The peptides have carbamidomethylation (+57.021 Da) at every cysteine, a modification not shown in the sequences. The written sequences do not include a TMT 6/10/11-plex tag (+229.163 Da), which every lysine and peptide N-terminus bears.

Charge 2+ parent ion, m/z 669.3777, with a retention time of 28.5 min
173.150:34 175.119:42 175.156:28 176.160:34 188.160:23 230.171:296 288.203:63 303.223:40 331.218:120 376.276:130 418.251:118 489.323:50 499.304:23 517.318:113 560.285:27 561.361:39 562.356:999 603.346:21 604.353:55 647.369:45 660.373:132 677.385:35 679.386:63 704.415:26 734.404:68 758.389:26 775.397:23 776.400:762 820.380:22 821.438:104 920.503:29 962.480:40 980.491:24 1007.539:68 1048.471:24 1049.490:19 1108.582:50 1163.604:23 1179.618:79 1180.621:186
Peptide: TVSGSDWK
Reliability: tentative
Could also be: TVSGDSWK (speculative)
The order of two neighbouring residues is in doubt.
Precursor neutral mass: 1336.741 Da
Fragment ions for the leading candidate:
* 230.171 = intact tag
* 303.223 = a1
* 331.218 = b1
* 376.276 = y1
* 489.323 = a3
* 499.304 = b3-H2O
* 517.318 = b3
* 562.356 = y2
* 660.373 = prec-H2O 2+
* 677.385 = y3
* 758.389 = b6-H2O
* 776.400 = b6
* 821.438 = y5
* 962.480 = b7
* 1007.539 = y7

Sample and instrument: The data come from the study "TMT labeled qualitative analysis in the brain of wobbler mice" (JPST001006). The sample was obtained from Mus musculus. Peptides were produced with trypsin as the protease. Run on Q Exactive.